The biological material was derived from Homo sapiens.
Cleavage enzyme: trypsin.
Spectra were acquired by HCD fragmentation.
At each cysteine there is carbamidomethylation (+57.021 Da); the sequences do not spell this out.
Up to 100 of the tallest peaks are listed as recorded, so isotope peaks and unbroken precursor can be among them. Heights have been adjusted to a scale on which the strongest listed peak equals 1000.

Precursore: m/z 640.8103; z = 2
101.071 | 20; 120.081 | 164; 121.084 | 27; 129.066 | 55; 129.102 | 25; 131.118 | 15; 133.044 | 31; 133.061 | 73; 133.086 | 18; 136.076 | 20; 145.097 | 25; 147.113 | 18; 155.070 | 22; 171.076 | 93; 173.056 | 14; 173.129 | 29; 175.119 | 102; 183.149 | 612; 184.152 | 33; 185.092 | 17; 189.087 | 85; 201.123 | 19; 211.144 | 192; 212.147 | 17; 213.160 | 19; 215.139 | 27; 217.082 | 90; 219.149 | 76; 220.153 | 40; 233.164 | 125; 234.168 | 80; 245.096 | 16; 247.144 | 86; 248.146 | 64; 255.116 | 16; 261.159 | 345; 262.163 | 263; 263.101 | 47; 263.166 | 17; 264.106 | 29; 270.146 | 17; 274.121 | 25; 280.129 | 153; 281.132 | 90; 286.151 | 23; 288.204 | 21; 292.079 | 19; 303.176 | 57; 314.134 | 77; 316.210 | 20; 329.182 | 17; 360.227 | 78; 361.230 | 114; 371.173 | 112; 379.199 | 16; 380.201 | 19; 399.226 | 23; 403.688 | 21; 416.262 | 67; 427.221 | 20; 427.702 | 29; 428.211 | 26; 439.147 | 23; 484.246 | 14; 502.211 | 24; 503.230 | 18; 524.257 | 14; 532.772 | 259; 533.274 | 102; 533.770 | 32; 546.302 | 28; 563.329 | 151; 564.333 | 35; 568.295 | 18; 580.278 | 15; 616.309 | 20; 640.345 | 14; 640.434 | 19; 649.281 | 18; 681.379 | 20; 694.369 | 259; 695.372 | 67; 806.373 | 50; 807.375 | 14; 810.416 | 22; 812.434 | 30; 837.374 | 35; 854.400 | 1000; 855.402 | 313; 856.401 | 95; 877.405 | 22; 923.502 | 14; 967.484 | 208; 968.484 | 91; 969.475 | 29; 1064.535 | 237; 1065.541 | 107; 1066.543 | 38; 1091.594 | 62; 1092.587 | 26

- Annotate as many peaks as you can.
  y1 +R at 175.119, y2 +Q at 303.176, y3 +L at 416.262, y4 +F at 563.329, y5 +M at 694.369, y6 +C at 854.400, y6++ at 427.702, y7 +I at 967.484, y7++ at 484.246, y8 +P at 1064.535, y8++ at 532.772, b2 +TD at 217.082, b3 +P at 314.134, b4 +I at 427.221, y2-NH3 at 286.151, y4-NH3 at 546.302, y6-NH3 at 837.374, y8-NH3++ at 524.257, a2 at 189.087, a4 at 399.226, internal PI-CO at 183.149, internal PI at 211.144, internal FL-CO at 233.164, internal FL at 261.159, internal CM at 292.079, internal PIC at 371.173, internal CMF at 439.147, internal PICM at 502.211, internal PICMF at 649.281, imm(Q) at 101.071, imm(F) at 120.081, imm(C(cam)) at 133.044, imm(F) 13C at 121.084, internal PI-CO 13C at 184.152, internal PI 13C at 212.147, y8++ 13C at 533.274, y4 13C at 564.333, y5 13C at 695.372, y6 13C at 855.402, y6 13C2 at 856.401, y7 13C at 968.484, y8 13C at 1065.541, y8 13C2 at 1066.543

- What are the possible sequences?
  #1 TDPICMFLQR [99%]
Another precursor seems to contribute: ICTQLLTLVAPECSVSK [z=3] - y1 at 147.113, b2 at 274.121, b4 at 503.230, y5 at 580.278, b5 at 616.309, y7 at 806.373, y8 at 877.405